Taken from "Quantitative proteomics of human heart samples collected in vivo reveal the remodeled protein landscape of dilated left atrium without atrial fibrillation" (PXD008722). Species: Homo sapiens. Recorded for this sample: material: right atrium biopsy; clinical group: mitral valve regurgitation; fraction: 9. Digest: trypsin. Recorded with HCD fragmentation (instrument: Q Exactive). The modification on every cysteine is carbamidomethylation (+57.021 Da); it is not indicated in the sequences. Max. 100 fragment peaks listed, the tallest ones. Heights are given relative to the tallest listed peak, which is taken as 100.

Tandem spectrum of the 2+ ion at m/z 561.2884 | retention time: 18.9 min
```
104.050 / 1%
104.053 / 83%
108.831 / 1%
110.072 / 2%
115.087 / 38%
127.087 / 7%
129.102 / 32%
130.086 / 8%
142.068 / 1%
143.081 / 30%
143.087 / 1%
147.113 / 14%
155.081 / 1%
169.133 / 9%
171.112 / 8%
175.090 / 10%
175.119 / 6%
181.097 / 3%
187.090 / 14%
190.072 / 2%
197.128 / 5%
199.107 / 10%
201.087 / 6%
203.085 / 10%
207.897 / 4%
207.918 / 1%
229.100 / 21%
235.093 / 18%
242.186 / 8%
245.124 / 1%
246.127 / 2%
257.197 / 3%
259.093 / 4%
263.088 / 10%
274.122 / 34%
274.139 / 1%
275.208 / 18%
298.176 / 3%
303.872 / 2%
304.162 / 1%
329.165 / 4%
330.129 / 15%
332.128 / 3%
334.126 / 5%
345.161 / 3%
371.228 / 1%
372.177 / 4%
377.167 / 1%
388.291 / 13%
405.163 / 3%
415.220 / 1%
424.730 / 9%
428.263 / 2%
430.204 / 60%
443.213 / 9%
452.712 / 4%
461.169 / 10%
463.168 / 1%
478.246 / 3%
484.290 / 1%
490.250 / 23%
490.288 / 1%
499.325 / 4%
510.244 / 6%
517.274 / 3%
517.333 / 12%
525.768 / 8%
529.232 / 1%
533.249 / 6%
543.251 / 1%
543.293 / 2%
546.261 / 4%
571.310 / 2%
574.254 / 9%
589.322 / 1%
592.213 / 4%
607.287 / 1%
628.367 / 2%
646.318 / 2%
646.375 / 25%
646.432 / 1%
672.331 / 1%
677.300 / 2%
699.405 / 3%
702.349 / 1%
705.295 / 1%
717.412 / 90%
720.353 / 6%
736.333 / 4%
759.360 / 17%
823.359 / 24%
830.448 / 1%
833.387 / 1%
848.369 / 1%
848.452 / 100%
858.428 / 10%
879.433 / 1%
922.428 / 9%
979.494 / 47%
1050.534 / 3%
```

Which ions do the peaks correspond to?
mz,ion
147.113,y1
275.208,y2
388.291,y3
517.333,y4
646.375,y5
717.412,y6
848.452,y7
424.730,y7^2
979.494,y8
490.250,y8^2
1050.534,y9
525.768,y9^2
143.081,b2
274.122,b3
405.163,b4
129.102,y1-H2O
130.086,y1-NH3
257.197,y2-H2O
499.325,y4-H2O
628.367,y5-H2O
699.405,y6-H2O
830.448,y7-H2O
115.087,a2
246.127,a3
377.167,a4
175.090,int AM-CO
201.087,int AE
203.085,int AM
235.093,int MM-CO
242.186,int LK
259.093,int EE
263.088,int MM
330.129,int AEE
332.128,int MAE
334.126,int AMM
371.228,int ELK
372.177,int EEL
443.213,int AEEL
461.169,int MAEE
463.168,int MMAE
104.053,M immonium

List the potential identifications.
1) AAMMAEELKK, high

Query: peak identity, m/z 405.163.
It is b4 at m/z 405.163: the first 4 residues (AAMM), charge 1+.